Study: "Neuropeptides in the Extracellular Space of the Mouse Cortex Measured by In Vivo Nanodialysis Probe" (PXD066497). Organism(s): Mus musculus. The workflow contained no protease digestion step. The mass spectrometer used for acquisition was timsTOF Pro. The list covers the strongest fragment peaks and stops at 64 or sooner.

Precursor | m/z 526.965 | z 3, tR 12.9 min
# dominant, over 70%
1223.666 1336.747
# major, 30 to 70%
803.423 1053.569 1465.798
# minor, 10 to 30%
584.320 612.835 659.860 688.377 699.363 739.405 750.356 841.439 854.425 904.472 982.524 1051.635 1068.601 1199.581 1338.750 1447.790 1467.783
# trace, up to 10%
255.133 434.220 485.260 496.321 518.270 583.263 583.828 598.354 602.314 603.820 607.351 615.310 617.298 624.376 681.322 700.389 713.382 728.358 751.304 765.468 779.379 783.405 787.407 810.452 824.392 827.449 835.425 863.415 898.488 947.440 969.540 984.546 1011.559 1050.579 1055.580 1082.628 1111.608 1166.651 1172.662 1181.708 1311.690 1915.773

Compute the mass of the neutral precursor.
1577.873 Da, obtained as 3 × (m/z − 1.00728).

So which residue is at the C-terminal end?
Histidine, symbol H.

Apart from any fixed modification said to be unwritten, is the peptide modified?
None to report.

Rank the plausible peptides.
1. IEIGLAKDDQLKVH | high, 99%

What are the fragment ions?
496.321 [y4], 518.270 [y9-H2O^2], 583.828 [y10^2], 603.820 [y11-NH3^2], 607.351 [y5-NH3], 624.376 [y5], 739.405 [y6], 854.425 [y7], 982.524 [y8], 1053.569 [y9], 1166.651 [y10], 1223.666 [y11], 1336.747 [y12], 1447.790 [y13-H2O], 1465.798 [y13]

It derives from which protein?
Eukaryotic translation initiation factor 1 (Eif1, P48024), residues 98 to 111.

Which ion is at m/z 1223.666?
m/z 1223.666 corresponds to y11, i.e. the last 11 residues (GLAKDDQLKVH), charge 1+.

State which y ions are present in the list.
y4, y5, y6, y7, y8, y9, y10, y11, y12 and y13.